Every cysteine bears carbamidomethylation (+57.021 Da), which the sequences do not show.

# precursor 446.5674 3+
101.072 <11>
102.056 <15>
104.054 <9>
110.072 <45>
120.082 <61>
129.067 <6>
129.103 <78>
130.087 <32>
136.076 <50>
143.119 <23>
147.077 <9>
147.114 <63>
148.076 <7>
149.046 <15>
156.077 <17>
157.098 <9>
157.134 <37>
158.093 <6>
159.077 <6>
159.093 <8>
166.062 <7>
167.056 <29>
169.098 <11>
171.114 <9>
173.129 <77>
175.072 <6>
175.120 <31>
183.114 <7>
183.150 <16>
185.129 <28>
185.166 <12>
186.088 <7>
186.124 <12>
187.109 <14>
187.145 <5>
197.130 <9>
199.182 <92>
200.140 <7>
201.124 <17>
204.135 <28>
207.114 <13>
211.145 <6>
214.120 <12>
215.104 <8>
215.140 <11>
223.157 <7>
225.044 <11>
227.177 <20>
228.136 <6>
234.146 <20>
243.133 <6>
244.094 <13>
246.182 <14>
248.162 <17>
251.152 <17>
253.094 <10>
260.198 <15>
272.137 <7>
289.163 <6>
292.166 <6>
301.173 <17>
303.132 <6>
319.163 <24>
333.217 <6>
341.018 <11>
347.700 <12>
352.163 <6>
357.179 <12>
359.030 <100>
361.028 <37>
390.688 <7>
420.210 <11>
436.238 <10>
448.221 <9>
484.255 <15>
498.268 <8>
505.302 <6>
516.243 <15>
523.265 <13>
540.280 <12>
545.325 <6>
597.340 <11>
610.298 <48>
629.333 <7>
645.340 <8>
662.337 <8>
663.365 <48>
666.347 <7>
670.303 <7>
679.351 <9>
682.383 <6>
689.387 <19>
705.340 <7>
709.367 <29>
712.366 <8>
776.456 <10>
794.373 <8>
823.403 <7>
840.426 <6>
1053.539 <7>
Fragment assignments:
175.12,y1
289.16,y2
523.27,y4
610.30,y5
709.37,y6
516.24,b5
629.33,b6
158.09,y1-NH3
272.14,y2-NH3
120.08,immonium F
Putative peptide: GDKNTIVSSFNR (90%)
PTMs: none | Elemental formula: C56H92N18O20 | Mass error: +5.1 ppm | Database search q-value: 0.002 | Protein: Aconitate hydratase, mitochondrial (ACO1, P82611) | Residues: 461-472
Likely interfering peptide: IAVGGVQDVHDVK (3+), giving y1 147.11, b2 185.13, y2 246.18, y4 498.27, y5 597.34, y6 712.37, y7 840.43, y10 1053.54

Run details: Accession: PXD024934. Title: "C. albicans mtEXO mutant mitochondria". The analysed material came from Candida albicans. Sample conditions: material: isolated mitochondria; extract: FASP trypsin digest. Protein cleavage by trypsin. Acquisition: HCD on LTQ Orbitrap Elite.